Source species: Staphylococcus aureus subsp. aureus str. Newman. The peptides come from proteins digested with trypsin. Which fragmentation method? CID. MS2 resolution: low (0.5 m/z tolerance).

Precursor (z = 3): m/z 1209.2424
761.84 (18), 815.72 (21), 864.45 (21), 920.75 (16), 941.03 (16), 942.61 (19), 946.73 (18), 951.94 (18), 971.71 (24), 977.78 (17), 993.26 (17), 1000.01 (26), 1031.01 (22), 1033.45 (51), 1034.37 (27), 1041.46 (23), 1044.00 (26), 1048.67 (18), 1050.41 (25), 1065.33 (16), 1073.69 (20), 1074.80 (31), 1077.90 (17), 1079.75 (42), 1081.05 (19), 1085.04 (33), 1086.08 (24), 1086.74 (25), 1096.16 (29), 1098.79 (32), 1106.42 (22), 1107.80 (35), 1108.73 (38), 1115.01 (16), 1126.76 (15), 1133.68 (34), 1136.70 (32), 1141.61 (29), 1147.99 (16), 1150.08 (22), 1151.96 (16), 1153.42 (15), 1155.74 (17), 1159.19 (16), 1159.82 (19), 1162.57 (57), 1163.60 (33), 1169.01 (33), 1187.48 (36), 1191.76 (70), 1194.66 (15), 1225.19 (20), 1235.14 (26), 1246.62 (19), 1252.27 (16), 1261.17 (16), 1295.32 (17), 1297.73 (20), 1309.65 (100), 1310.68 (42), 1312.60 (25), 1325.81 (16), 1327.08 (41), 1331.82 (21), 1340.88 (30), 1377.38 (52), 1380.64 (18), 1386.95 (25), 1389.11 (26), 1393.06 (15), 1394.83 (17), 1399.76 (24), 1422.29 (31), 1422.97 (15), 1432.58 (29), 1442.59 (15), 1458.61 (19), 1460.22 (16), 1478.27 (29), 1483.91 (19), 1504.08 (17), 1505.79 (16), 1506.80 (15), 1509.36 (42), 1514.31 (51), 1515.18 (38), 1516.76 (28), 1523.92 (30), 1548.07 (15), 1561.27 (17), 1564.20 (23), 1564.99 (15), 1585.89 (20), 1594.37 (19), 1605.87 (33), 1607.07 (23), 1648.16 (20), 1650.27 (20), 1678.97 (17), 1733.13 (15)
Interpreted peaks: 1033.45 y8, 1162.57 y9 +E, 1309.65 y10 +F, 1523.92 y12 +TI, 1000.01 y16^2, 1514.31 y27^2, 1098.79 b11, 1159.19 b22^2, 1340.88 b25^2 +FES, 1034.37 y8+i, 1163.60 y9+i, 1310.68 y10+i
Proposed peptide: IKNENANAATALTDVTTQFVTIFESMDNEYM[Oxidation]K, 0.50; or IKNENANAATALTDVTTQFVTIFESM[Oxidation]DNEYMK, 0.35